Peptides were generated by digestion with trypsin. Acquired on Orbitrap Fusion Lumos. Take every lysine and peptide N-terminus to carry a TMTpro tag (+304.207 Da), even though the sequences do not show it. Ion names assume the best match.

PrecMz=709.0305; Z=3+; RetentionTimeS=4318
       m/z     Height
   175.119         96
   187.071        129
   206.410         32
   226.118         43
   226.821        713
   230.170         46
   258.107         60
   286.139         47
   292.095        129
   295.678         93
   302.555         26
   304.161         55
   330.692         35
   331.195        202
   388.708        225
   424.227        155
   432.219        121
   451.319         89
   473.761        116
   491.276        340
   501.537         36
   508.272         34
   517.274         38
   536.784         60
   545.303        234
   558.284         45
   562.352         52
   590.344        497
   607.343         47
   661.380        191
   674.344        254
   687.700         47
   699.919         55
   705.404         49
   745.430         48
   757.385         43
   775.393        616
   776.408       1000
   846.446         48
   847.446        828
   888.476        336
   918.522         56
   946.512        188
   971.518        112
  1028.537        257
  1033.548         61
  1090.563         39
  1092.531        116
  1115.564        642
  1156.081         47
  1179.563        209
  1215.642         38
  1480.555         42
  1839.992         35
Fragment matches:
m/z 175.119: y1 +R
m/z 304.161: y2 +E
m/z 432.219: y3 +Q
m/z 545.303: y4 +L
m/z 674.344: y5 +E
m/z 775.393: y6 +T
m/z 888.476: y7 +L
m/z 1092.531: y9 +GM[Oxidation]
m/z 1179.563: y10 +S
m/z 491.276: b2 +GE
m/z 590.344: b3 +V
m/z 661.380: b4 +A
m/z 776.408: b5 +D
m/z 847.446: b6 +A
m/z 946.512: b7 +V
m/z 1033.548: b8 +S
m/z 1090.563: b9 +G
m/z 757.385: y6-H2O
m/z 971.518: y8-CH4SO
m/z 1028.537: y9-CH4SO
m/z 1115.564: y10-CH4SO
m/z 562.352: a3
m/z 918.522: a7
m/z 687.700: precursor-CH4SO^3
m/z 187.071: int. AD
m/z 258.107: int. QE
m/z 286.139: int. VAD
m/z 292.095: int. SGM[Oxidation]
Best hit: GEVADAVSGM[Oxidation]LTELQER [secure, 99%]
Modifications: oxidation on M10; Chemical formula: C82[13C]7H150N22[15N]2O33S; Theoretical neutral mass: 2124.0693 Da; Mass error: +0.2 ppm; Bonds covered: 15 of 16; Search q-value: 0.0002; Precursor neutral mass: 2124.070 Da; Stretches of unproven order: G1-E2